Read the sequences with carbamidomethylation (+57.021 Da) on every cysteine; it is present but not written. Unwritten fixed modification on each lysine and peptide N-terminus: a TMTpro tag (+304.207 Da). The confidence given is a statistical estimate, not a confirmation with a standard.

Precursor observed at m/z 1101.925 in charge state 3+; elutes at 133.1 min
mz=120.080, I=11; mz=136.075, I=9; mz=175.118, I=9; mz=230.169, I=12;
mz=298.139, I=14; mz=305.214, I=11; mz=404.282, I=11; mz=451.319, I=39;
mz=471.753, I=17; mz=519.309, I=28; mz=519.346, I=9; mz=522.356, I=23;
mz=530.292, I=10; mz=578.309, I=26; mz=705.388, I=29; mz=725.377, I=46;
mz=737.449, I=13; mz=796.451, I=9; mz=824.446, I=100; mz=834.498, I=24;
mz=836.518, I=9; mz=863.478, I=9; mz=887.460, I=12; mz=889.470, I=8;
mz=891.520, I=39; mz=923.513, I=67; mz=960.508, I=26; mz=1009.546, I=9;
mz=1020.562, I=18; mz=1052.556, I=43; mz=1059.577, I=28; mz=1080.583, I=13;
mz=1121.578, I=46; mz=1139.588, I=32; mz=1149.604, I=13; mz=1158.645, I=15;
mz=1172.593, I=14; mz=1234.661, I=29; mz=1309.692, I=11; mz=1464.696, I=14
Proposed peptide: SADFVVESIGSEVGTLGFAIEGPSQAK, high
Bond coverage: 13 of 26
Protein's organism: Mus musculus
Measured neutral mass: 3302.753 Da
Order taken from the database: S1-D3, I9-G10, S11-I20, S24-Q25
Ions assigned: 824.446 [b5+], 923.513 [b6+], 725.377 [b4+], 1121.578 [b8-H2O+], 1052.556 [b7+], 451.319 [y1+], 891.520 [y6+], 1139.588 [b8+], 1234.661 [b9-H2O+], 578.309 [b3+], 834.498 [y5+], 522.356 [y2+], 1020.562 [y7+], 737.449 [y4+], 120.080 [immonium F], 1309.692 [b10+], 305.214 [intact tag], 796.451 [a5+]
Probable second peptide in the scan: TLSSSTQASIEIDSLYEGIDFYTSITR, 3+, precursor 1101.23. Ions: 175.118 [y1+], 519.346 [b2+], 887.460 [y7+], 1009.546 [b7+], 1080.583 [b8+], 1172.593 [y10+], 1464.696 [y12+]

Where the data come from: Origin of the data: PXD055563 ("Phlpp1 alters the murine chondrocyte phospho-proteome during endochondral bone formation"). The sample comes from Mus musculus. Recorded for this sample: material: chondrocytes; extract: total protein (unenriched); fraction: 04. Digestion was done with trypsin. Which instrument? Orbitrap Fusion Lumos.